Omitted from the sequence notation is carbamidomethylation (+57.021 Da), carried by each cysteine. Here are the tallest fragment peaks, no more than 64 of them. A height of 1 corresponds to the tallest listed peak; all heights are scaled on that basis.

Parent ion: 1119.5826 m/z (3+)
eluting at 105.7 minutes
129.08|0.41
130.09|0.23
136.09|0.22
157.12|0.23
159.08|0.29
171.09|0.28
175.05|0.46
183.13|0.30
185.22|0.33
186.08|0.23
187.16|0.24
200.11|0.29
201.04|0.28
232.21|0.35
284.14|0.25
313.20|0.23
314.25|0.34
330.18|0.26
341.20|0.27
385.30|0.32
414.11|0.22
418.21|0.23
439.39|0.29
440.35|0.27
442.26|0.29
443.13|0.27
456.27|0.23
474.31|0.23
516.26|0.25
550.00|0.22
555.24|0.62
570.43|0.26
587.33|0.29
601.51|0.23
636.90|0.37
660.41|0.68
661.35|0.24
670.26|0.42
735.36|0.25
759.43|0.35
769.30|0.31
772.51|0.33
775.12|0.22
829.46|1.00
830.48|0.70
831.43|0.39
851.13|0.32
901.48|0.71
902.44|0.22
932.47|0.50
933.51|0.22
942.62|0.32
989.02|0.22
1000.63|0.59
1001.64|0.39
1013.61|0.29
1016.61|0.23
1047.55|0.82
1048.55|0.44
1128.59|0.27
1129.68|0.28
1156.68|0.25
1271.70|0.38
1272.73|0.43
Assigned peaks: 175.05 y1+ +R, 474.31 y4+ +LVS, 660.41 y6+ +GE, 759.43 y7+ +V, 830.48 y8+ +A, 901.48 y9+ +A, 1000.63 y10+ +V, 1156.68 y12+ +GV, 1271.70 y13+ +D, 171.09 b2+ +VA, 284.14 b3+ +L, 555.24 b6+ +EAA, 1129.68 b23++, 157.12 y1-H2O+, 456.27 y4-H2O+ or a5+, 661.35 y6+ M+1, 831.43 y8+ M+1, 902.44 y9+ M+1, 1001.64 y10+ M+1
Best hit: VALEAALEDKQAFTGAAGDQVDGVVAAVGELVSR (prob. 90%)
PTMs: none; Elemental formula: C145H238N40O51; Calculated mass: 3355.7260 Da; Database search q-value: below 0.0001; Protein match: Adenylosuccinate lyase (purB, A0R4I6); Protein positions: 428-461; Taxon: Mycolicibacterium smegmatis

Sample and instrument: The sample was sourced from Mycolicibacterium smegmatis. Peptides were generated by digestion with trypsin. Instrument: Orbitrap Fusion. The fragment scans are low resolution (about ±0.5 m/z).